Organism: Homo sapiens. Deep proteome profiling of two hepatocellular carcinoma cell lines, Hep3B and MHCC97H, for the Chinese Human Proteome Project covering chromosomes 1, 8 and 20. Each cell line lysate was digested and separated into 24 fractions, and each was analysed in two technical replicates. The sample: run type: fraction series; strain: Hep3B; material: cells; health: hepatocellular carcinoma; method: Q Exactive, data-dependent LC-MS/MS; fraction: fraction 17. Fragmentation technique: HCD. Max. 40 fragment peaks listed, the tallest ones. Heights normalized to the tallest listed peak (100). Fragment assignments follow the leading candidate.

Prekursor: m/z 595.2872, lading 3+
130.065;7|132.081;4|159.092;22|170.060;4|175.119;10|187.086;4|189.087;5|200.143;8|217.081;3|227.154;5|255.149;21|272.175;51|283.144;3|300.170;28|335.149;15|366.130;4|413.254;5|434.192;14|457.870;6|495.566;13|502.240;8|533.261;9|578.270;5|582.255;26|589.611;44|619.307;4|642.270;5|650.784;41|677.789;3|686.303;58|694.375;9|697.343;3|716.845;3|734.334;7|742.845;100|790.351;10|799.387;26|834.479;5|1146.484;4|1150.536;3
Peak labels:
- 175.119: y1
- 335.149: y2
- 790.351: y6
- 502.240: y8^2
- 582.255: y9^2
- 650.784: y10^2
- 686.303: y11^2
- 457.870: y11^3
- 742.845: y12^2
- 495.566: y12^3
- 799.387: y13^2
- 533.261: y13^3
- 300.170: b2
- 413.254: b3
- 1146.484: y9-17
- 642.270: y10-17^2
- 677.789: y11-17^2
- 734.334: y12-17^2
- 716.845: b12-17^2
- 272.175: a2
- 589.611: prec-17^3
- 159.092: imm. W
Leading candidate: WLLAHC(cam)GRPQTEC(cam)R
ID confidence: high
Calculated mass: 1782.8406 Da | Precursor mass error: -0.5 ppm | Source protein: DNA-dependent protein kinase catalytic subunit (PRKDC, P78527) | Position in protein: 1171-1184